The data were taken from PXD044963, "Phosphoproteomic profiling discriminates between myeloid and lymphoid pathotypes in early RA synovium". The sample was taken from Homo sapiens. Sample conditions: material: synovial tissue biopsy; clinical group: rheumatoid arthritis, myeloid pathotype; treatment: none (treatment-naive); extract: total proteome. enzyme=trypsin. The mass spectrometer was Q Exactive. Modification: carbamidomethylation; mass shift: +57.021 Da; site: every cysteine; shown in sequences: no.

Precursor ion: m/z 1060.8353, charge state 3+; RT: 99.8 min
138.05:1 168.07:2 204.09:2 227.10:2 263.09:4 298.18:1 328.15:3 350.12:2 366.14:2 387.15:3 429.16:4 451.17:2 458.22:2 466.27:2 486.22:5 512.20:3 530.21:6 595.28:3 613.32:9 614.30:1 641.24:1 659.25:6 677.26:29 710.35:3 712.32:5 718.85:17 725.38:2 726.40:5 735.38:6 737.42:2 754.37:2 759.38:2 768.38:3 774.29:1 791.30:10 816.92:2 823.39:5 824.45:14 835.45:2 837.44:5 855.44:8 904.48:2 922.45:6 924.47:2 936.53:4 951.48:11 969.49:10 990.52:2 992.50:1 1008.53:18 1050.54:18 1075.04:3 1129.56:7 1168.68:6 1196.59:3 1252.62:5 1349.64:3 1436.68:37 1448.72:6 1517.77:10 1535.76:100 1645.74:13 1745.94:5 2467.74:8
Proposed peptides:
* SPSDVKPLPSPDTDVPLSSVEIENPETSDQ(+0.98), probability 90%
Modified residues: deamidation on Q30
Chemical formula: C135H214N32O56
Calculated mass: 3179.4881 Da
Precursor error: -1.3 ppm
Explained intensity: 67%
Backbone bonds with an ion: 12 of 29
Taxon: Homo sapiens
Neutral mass: 3179.484 Da
Residues whose order the peaks leave open: S1-D4, K6-L8, P9-S10, P11-D14, L17-E23, P25-E26, D29-Q30
Explained peaks: [(227.10, "internal PE"), (263.09, "y2"), (298.18, "internal LPS"), (328.15, "internal PET"), (350.12, "y3"), (387.15, "b4"), (429.16, "internal PDTD"), (451.17, "y4"), (458.22, "a5"), (486.22, "b5"), (530.21, "internal PETSD"), (613.32, "internal PLSSVE"), (659.25, "y6-H2O"), (677.26, "y6"), (718.85, "b14²⁺"), (759.38, "b15-H2O²⁺"), (768.38, "b15²⁺"), (791.30, "y7"), (816.92, "b16²⁺"), (824.45, "b8"), (904.48, "b9-NH3"), (951.48, "b19-H2O²⁺"), (990.52, "b10-H2O"), (1008.53, "b10"), (1252.62, "b24²⁺"), (1436.68, "b14"), (1535.76, "b15"), (1645.74, "y15")]